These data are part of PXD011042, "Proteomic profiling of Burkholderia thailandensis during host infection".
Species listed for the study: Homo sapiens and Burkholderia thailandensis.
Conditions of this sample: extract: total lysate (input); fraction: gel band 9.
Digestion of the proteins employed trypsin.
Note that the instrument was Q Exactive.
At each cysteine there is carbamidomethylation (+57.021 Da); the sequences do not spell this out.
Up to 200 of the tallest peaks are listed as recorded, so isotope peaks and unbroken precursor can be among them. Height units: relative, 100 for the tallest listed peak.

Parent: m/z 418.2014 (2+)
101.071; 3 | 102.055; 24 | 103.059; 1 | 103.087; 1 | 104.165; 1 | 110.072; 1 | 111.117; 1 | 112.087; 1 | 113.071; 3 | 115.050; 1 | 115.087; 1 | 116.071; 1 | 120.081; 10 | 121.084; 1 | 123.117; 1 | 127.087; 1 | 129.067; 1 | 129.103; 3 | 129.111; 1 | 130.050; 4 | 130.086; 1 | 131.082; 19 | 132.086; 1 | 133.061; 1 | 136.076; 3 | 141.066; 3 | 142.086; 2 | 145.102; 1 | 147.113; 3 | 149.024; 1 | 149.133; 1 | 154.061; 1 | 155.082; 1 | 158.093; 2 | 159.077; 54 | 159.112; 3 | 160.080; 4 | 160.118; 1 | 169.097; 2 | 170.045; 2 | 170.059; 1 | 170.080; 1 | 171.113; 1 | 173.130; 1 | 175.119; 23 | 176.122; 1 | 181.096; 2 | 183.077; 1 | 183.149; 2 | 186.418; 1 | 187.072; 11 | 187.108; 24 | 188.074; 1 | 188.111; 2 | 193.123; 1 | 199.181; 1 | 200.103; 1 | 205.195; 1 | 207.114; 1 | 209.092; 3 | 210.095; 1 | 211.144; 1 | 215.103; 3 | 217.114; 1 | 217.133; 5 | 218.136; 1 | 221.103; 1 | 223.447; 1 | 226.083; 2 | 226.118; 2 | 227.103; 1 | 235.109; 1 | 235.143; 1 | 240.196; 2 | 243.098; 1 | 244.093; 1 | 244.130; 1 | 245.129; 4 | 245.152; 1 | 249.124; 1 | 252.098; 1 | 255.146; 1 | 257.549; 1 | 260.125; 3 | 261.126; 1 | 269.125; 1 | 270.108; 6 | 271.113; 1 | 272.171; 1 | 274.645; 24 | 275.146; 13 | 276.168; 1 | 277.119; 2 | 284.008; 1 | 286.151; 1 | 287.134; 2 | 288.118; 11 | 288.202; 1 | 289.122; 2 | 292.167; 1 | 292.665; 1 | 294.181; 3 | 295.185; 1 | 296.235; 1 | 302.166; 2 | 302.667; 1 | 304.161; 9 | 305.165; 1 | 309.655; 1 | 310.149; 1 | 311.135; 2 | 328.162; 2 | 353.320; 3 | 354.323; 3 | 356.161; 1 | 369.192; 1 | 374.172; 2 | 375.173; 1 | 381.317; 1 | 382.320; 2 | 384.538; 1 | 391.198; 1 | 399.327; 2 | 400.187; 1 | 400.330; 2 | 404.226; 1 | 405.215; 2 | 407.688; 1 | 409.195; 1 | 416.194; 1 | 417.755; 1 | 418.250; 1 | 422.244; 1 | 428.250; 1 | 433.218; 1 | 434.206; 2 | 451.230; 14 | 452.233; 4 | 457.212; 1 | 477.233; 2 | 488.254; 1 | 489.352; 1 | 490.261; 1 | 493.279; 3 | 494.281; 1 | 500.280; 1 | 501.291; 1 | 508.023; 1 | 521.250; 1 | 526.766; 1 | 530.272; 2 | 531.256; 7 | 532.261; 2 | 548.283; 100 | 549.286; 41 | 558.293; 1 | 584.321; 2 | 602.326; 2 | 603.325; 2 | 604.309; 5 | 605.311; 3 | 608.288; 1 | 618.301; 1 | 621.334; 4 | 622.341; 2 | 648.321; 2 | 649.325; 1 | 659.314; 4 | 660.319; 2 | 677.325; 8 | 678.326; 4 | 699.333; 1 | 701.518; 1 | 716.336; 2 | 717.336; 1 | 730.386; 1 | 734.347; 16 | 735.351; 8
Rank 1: TGEPFER
Probability correct: 0.99
Close rivals: none close
Mass error: +1.3 ppm
Intensity explained: 72%
Bond coverage: 6 of 6
Source protein: DNA-directed RNA polymerase subunit beta (rpoB, Q2SU19)
Species: Burkholderia thailandensis
Measured neutral mass: 834.388 Da
Annotated peaks: Imm-E = 102.055, Imm-E 13C = 103.059, Imm-R-17 = 112.087, Imm-F = 120.081, Imm-F 13C = 121.084, a2 = 131.082, a2 13C = 132.086, b2-18 = 141.066, y1-17 = 158.093, b2 = 159.077, b2 13C = 160.080, y1 = 175.119, y1 13C = 176.122, internal GE = 187.072, internal GE 13C = 188.074, internal EP-18 = 209.092, internal EP-18 13C = 210.095, internal PF-28 = 217.133, internal PF-28 13C = 218.136, internal EP = 227.103, internal PF = 245.129, internal FE-28 = 249.124, a3 = 260.125, a3 13C = 261.126, b3-18 = 270.108, b3-18 13C = 271.113, y4^2 = 274.645, y4^2 13C = 275.146, internal FE = 277.119, y2-18 = 286.151, y2-17 = 287.134, b3 = 288.118, b3 13C = 289.122, y2 = 304.161, y2 13C = 305.165, internal EPF-18 = 356.161, internal EPF = 374.172, internal EPF 13C = 375.173, precursor-18^2 = 409.195, y3-18 = 433.218, y3-17 = 434.206, y3 = 451.230, y3 13C = 452.233, y4-18 = 530.272, y4-17 = 531.256, y4-17 13C = 532.261, y4 = 548.283, y4 13C = 549.286, y5-18 = 659.314, y5-18 13C = 660.319, y5 = 677.325, y5 13C = 678.326, y6-18 = 716.336, y6-18 13C = 717.336, y6 = 734.347, y6 13C = 735.351